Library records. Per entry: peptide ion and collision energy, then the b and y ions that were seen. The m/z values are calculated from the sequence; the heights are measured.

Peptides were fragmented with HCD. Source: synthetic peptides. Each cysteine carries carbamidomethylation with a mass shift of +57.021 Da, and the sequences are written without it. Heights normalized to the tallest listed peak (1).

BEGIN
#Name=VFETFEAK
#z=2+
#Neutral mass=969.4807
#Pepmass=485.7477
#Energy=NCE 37
(147.113 m/z, 0.404) y1
(218.150 m/z, 1.000) y2
(247.144 m/z, 0.340) b2
(347.193 m/z, 0.454) y3
(494.261 m/z, 0.412) y4
(595.309 m/z, 0.568) y5
(724.351 m/z, 0.622) y6
(871.420 m/z, 0.329) y7
END

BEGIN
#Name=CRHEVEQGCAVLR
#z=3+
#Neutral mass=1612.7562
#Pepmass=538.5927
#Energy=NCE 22
(175.119 m/z, 0.178) y1
(288.203 m/z, 0.135) y2
(292.124 m/z, 0.264) b4²⁺
(341.658 m/z, 0.505) b5²⁺
(387.271 m/z, 0.141) y3
(402.213 m/z, 0.225) y7²⁺
(406.179 m/z, 0.870) b6²⁺
(454.198 m/z, 0.078) b3
(458.309 m/z, 0.209) y4
(466.735 m/z, 0.133) y8²⁺
(470.209 m/z, 1.000) b7²⁺
(498.719 m/z, 0.386) b8²⁺
(516.269 m/z, 0.090) y9²⁺
(578.735 m/z, 0.123) b9²⁺
(583.241 m/z, 0.178) b4
(614.253 m/z, 0.114) b10²⁺
(618.339 m/z, 0.314) y5
(663.788 m/z, 0.150) b11²⁺
(675.361 m/z, 0.818) y6
(682.309 m/z, 0.208) b5
(720.330 m/z, 0.181) b12²⁺
(803.419 m/z, 0.497) y7
(811.352 m/z, 0.200) b6
(932.462 m/z, 0.324) y8
END

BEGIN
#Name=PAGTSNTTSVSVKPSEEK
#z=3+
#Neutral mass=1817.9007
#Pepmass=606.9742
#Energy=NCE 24
(147.113 m/z, 0.078) y1
(169.097 m/z, 0.255) b2
(226.119 m/z, 0.055) b3
(276.155 m/z, 0.192) y2
(327.166 m/z, 0.046) b4
(359.193 m/z, 0.032) y6²⁺
(452.243 m/z, 0.035) y8²⁺
(501.777 m/z, 0.023) y9²⁺
(545.293 m/z, 0.033) y10²⁺
(589.283 m/z, 0.251) y5
(595.817 m/z, 0.047) y11²⁺
(646.341 m/z, 0.031) y12²⁺
(703.362 m/z, 0.086) y13²⁺
(717.378 m/z, 0.250) y6
(730.337 m/z, 0.033) b8
(746.878 m/z, 0.184) y14²⁺
(772.384 m/z, 0.161) b16²⁺
(797.402 m/z, 0.060) y15²⁺
(816.446 m/z, 0.053) y7
(825.913 m/z, 1.000) y16²⁺
(836.905 m/z, 0.048) b17²⁺
(861.431 m/z, 0.486) y17²⁺
(903.478 m/z, 0.136) y8
(1089.579 m/z, 0.032) y10
END

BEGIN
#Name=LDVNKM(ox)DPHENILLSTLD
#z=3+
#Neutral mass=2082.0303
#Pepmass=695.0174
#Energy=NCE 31
(134.045 m/z, 0.044) y1
(229.118 m/z, 0.057) b2
(247.129 m/z, 0.299) y2
(328.187 m/z, 0.023) b3
(348.177 m/z, 0.026) y3
(435.209 m/z, 0.027) y4
(442.230 m/z, 0.042) b4
(533.753 m/z, 0.009) b9²⁺
(570.325 m/z, 0.023) b5
(598.274 m/z, 0.045) b10²⁺
(655.296 m/z, 0.277) b11²⁺
(711.838 m/z, 1.000) b12²⁺
(717.360 m/z, 0.023) b6
(768.380 m/z, 0.930) b13²⁺
(824.922 m/z, 0.407) b14²⁺
(832.387 m/z, 0.379) b7
(868.438 m/z, 0.067) b15²⁺
(918.962 m/z, 0.038) b16²⁺
(1066.499 m/z, 0.011) b9
(1195.541 m/z, 0.009) b10
(1309.584 m/z, 0.009) b11
(1422.668 m/z, 0.006) b12
END

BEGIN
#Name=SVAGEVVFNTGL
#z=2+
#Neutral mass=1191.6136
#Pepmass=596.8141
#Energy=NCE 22
(132.102 m/z, 0.820) y1
(187.108 m/z, 0.625) b2
(189.123 m/z, 0.650) y2
(290.171 m/z, 0.263) y3
(404.214 m/z, 0.214) y4
(543.277 m/z, 0.515) b6
(551.282 m/z, 1.000) y5
(642.346 m/z, 0.369) b7
(650.351 m/z, 0.558) y6
(749.419 m/z, 0.225) y7
(1004.505 m/z, 0.301) b10
END

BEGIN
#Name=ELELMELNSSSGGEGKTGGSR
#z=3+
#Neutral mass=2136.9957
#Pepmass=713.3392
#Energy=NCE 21
(243.134 m/z, 0.320) b2
(331.683 m/z, 0.022) y7²⁺
(372.177 m/z, 0.329) b3
(376.194 m/z, 0.026) y4
(477.242 m/z, 0.031) y5
(485.261 m/z, 0.147) b4
(496.741 m/z, 0.035) y11²⁺
(540.257 m/z, 0.047) y12²⁺
(583.773 m/z, 0.169) y13²⁺
(616.301 m/z, 0.089) b5
(640.795 m/z, 0.515) y14²⁺
(697.337 m/z, 0.587) y15²⁺
(745.344 m/z, 0.077) b6
(761.858 m/z, 1.000) y16²⁺
(827.378 m/z, 0.931) y17²⁺
(848.422 m/z, 0.065) y9
(858.428 m/z, 0.035) b7
(883.921 m/z, 0.323) y18²⁺
(948.442 m/z, 0.294) y19²⁺
END

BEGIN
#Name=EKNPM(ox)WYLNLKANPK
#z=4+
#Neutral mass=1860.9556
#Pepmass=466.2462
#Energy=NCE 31
(147.113 m/z, 0.369) y1
(244.166 m/z, 0.720) y2
(258.145 m/z, 0.062) b2
(335.716 m/z, 0.105) y6²⁺
(358.208 m/z, 0.140) y3
(372.188 m/z, 0.120) b3
(392.737 m/z, 0.201) y7²⁺
(429.246 m/z, 0.547) y4
(449.279 m/z, 0.715) y8²⁺
(469.241 m/z, 0.035) b4
(497.599 m/z, 0.622) y12³⁺
(530.811 m/z, 1.000) y9²⁺
(557.341 m/z, 0.427) y5
(623.851 m/z, 0.776) y10²⁺
(670.425 m/z, 0.195) y6
(697.368 m/z, 0.083) y11²⁺
(784.468 m/z, 0.318) y7
(897.552 m/z, 0.286) y8
(1060.615 m/z, 0.049) y9
END